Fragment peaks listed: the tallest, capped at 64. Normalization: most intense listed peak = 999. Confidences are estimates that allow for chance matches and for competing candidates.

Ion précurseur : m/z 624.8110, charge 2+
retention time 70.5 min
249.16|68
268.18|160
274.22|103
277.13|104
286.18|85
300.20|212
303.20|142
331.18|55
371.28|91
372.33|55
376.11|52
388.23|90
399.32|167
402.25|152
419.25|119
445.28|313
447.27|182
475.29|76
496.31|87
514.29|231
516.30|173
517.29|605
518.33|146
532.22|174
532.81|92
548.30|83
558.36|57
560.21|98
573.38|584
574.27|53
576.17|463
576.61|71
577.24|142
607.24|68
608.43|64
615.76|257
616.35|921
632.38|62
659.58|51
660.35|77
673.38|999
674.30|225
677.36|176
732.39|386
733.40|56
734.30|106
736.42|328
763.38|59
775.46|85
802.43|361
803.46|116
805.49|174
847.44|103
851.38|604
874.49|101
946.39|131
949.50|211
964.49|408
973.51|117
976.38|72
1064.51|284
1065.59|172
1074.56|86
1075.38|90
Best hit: LADFEGVDVQR [99%]
Calculated monoisotopic mass: 1247.6146 Da
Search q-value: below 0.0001
Protein: Letm1 RBD domain-containing protein (AB1Y20_005196, A0AB34J563)
Location: 236-246
Taxon: Prymnesium parvum
Order not shown by the fragments: L1-A2
Fragment ions: 286.18 (y_2-NH3), 300.20 (b_3), 303.20 (y_2), 402.25 (y_3), 419.25 (a_4), 447.27 (b_4), 475.29 (y_8 2+), 517.29 (y_4), 518.33 (y_4 M+1), 532.81 (y_9 2+), 548.30 (a_5), 558.36 (b_5-H2O), 576.17 (b_5), 615.76 (p-H2O 2+), 616.35 (y_5), 673.38 (y_6), 674.30 (y_6 M+1), 732.39 (b_7), 733.40 (b_7 M+1), 802.43 (y_7), 803.46 (y_7 M+1), 847.44 (b_8), 946.39 (b_9), 949.50 (y_8), 1064.51 (y_9), 1065.59 (y_9 M+1), 1074.56 (b_10)

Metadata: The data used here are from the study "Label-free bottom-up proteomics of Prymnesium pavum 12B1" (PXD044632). Species of origin: Prymnesium parvum. Experimental condition: strain: 12B1; material: lyophilized cell pellet; extract: tryptic peptides (urea/SDS lysate). Peptides were generated by digestion with trypsin. Fragment spectra were generated by CID and measured on Orbitrap Fusion. Low-resolution MS/MS; allow 0.5 m/z on fragment masses.